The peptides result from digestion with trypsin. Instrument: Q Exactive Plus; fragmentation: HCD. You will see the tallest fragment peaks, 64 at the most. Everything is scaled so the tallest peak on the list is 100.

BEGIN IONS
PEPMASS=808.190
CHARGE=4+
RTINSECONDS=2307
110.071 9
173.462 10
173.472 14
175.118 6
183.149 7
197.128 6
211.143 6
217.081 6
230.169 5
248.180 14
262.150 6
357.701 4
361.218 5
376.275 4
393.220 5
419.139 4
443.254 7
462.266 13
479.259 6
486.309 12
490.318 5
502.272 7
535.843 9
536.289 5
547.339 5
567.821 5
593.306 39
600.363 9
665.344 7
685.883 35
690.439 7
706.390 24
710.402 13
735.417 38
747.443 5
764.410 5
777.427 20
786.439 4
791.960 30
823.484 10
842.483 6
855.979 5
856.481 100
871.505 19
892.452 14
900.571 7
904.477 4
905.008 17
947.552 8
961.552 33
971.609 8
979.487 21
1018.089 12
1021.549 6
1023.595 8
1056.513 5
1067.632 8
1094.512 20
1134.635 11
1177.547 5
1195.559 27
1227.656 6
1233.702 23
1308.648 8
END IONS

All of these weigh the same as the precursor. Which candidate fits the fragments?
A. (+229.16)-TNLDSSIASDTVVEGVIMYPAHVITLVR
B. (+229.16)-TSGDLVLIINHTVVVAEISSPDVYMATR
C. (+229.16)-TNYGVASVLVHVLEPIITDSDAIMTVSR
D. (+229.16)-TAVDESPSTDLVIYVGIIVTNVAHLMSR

Answer C: (+229.16)-TNYGVASVLVHVLEPIITDSDAIMTVSR.

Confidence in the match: firm, 99%
Labelled peaks: immonium H 110.071, y1 175.118, internal PI-CO 183.149, internal PI 211.143, internal TD 217.081, intact tag 230.169, y2 262.150, y3 361.218, internal TDSD 419.139, y4 462.266, internal HVLE 479.259, y5 593.306, b4 665.344, b11²⁺ 685.883, y6 706.390, b12²⁺ 735.417, b5 764.410, y7 777.427, b13²⁺ 791.960, b14²⁺ 856.481, y8 892.452, b7-H2O 904.477, b15²⁺ 905.008, b16²⁺ 961.552, y9 979.487, b17²⁺ 1018.089, b8 1021.549, y10 1094.512, b9 1134.635, y11-H2O 1177.547, y11 1195.559, b10 1233.702, y12 1308.648